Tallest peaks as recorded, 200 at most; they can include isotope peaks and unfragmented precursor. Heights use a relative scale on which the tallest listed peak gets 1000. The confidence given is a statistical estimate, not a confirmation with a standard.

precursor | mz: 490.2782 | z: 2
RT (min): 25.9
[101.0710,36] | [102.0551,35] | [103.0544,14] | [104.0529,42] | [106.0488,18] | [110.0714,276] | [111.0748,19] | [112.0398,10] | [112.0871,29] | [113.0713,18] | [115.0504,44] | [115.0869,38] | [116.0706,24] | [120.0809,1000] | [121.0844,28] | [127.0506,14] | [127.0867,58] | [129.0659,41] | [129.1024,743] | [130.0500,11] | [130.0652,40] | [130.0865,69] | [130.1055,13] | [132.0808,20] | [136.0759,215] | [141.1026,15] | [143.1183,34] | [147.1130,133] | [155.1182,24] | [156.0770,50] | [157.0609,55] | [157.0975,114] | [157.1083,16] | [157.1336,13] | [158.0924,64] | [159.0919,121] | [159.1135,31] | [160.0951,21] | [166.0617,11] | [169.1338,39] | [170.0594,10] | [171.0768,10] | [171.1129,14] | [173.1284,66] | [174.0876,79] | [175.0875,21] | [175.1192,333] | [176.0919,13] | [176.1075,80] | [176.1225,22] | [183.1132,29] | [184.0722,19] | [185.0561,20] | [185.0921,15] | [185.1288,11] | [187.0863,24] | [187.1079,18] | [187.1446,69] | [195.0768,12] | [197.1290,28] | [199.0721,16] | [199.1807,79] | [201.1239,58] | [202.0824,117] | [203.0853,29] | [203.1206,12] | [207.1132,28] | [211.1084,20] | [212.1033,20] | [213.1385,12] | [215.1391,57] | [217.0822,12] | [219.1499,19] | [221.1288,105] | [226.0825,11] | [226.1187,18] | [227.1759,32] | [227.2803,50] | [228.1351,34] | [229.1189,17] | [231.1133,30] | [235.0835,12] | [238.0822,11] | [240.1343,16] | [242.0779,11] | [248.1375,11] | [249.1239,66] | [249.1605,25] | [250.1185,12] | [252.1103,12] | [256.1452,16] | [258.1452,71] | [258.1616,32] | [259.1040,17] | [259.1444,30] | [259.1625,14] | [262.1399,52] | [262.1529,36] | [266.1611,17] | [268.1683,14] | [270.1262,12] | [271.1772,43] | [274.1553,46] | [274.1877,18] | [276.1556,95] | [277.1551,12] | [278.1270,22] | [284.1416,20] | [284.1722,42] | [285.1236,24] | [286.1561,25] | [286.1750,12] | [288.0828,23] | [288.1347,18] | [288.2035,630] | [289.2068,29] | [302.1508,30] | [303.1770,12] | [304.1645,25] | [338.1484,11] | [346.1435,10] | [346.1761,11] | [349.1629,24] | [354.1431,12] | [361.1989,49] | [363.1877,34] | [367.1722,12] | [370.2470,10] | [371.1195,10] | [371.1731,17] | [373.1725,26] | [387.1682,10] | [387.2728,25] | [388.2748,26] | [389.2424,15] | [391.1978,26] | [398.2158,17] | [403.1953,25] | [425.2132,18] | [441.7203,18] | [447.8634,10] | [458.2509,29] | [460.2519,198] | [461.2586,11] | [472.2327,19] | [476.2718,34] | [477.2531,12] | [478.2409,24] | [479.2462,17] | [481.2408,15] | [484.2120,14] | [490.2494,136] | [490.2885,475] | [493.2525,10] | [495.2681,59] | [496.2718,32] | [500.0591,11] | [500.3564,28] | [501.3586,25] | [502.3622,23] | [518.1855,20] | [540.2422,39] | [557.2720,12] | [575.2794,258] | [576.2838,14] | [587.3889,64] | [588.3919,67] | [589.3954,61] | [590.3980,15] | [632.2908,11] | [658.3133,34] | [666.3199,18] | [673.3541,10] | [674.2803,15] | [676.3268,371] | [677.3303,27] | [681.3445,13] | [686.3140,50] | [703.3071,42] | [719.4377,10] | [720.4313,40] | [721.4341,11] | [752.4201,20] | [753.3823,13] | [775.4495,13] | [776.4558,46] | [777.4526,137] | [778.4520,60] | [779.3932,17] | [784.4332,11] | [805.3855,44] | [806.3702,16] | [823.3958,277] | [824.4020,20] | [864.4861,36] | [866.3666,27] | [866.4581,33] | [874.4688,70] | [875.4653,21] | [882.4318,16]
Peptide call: INYIITDK
Assignment confidence: probable
Molecular formula: C45H74N10O14; Calculated mass: 978.5386 Da; Share of listed intensity explained: 14%; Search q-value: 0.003; Measured neutral mass: 978.542 Da; Order taken from the database: none
Fragment annotation:
| m/z | ion |
|---|---|
| 129.10 | y(1)-18 |
| 136.08 | imm Y |
| 147.11 | y(1) |
| 130.09 | y(1)-17 |
| 262.14 | y(2) |
| 363.19 | y(3) |
| 228.14 | b(2) |
| 476.27 | y(4) |
| 866.46 | y(7) |
| 391.20 | b(3) |
| 752.42 | y(6) |
| 211.11 | b(2)-17 |
| 286.18 | y(5)-18^2 |

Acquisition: The protease here was trypsin. Fragmentation: HCD.